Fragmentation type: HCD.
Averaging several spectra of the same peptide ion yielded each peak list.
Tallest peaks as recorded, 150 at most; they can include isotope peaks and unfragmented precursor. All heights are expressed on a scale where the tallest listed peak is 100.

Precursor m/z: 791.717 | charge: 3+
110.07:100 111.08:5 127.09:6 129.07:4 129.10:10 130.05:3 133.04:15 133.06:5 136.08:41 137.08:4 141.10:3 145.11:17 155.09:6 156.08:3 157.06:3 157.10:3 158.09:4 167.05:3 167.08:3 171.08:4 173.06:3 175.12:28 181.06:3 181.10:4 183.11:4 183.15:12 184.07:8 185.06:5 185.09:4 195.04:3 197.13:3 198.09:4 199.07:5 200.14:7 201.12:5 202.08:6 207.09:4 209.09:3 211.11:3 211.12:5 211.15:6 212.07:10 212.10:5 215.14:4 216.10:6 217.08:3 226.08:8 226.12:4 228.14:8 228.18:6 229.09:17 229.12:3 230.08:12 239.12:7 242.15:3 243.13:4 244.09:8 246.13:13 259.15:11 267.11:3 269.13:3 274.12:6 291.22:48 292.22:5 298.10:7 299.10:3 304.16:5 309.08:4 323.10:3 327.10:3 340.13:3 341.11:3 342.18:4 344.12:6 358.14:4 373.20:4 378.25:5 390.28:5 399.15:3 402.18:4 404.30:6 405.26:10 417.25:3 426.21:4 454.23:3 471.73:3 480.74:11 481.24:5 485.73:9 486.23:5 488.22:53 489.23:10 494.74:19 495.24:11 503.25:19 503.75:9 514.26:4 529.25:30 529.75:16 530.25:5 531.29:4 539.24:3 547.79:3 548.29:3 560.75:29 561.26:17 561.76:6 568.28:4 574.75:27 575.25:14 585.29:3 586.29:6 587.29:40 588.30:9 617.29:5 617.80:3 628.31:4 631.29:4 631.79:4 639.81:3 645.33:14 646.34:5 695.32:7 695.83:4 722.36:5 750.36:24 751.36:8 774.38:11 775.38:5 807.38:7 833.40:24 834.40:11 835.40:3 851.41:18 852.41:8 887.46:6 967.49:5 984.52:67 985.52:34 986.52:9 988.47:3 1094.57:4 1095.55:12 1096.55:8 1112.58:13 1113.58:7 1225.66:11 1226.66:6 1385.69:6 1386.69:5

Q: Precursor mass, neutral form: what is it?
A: It is 2372.129 Da, since (m/z − 1.00728) × 3 gives that value.

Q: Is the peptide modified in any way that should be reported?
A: Yes. Present: an iTRAQ 4-plex tag on the N-terminus and carbamidomethylation on C8.

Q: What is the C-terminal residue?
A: R (arginine).

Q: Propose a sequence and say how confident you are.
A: (+144.10)-NNDVYTHC(+57.02)IQPIENNIER
Probability: 99%

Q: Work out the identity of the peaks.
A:
imm. H	110.07
imm. H iso1	111.08
imm. C(cam)	133.04
imm. Y	136.08
imm. Y iso1	137.08
whole tag	145.11
y1-NH3+	158.09
y1+	175.12
int. PI-CO	183.15
int. NI-CO	200.14
int. ND-CO	202.08
int. TH-CO	211.12
int. PI	211.15
int. IE-CO	215.14
int. EN-CO	216.10
int. EN-H2O	226.08
int. QP	226.12
int. NI	228.14
int. NN	229.09
int. ND	230.08
int. TH	239.12
int. IQ	242.15
int. IE	243.13
int. EN	244.09
int. C(+57.02)I-CO	246.13
b1+	259.15
int. C(+57.02)I	274.12
int. HC(+57.02)	298.10
int. HC(+57.02) iso1	299.10
y2+	304.16
int. ENN-H2O	340.13
int. NNI	342.18
int. ENN	358.14
b2+	373.20
int. THC(+57.02)	399.15
int. YTH	402.18
y3+	417.25
int. PIEN	454.23
b7-H2O++	485.73
b7-H2O++ iso1	486.23
b3+	488.22
b3+ iso1	489.23
b7++	494.74
b7++ iso1	495.24
y4-NH3+	514.26
y4+	531.29
int. HC(+57.02)IQ	539.24
y9-H2O++	547.79
y9-H2O++ iso1	548.29
int. PIENN	568.28
b8++	574.75
b8++ iso1	575.25
b4+	587.29
b4+ iso1	588.30
y5-NH3+	628.31
b9++	631.29
b9++ iso1	631.79
y5+	645.33
y5+ iso1	646.34
b10++	695.32
b10++ iso1	695.83
a5+	722.36
b5+	750.36
b5+ iso1	751.36
y6+	774.38
y6+ iso1	775.38
b6-H2O+	833.40
b6-H2O+ iso1	834.40
b6-H2O+ iso2	835.40
b6+	851.41
b6+ iso1	852.41
y7+	887.46
y8-NH3+	967.49
y8+	984.52
y8+ iso1	985.52
y8+ iso2	986.52
b7+	988.47
y9-H2O+	1094.57
y9-NH3+	1095.55
y9-NH3+ iso1	1096.55
y9+	1112.58
y9+ iso1	1113.58
y10+	1225.66
y10+ iso1	1226.66
y11+	1385.69
y11+ iso1	1386.69

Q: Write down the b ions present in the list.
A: b1, b2, b3, b4, b5, b6, b7, b8, b9 and b10.

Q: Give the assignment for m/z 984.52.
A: That's y8+ at m/z 984.52, in other words the last 8 residues (PIENNIER), charge 1+.

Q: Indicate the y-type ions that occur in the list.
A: y1, y2, y3, y4, y5, y6, y7, y8, y9, y10 and y11.

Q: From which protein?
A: cGMP-specific 3',5'-cyclic phosphodiesterase alpha (PDEalpha, Q8I5V4), residues 905 to 922.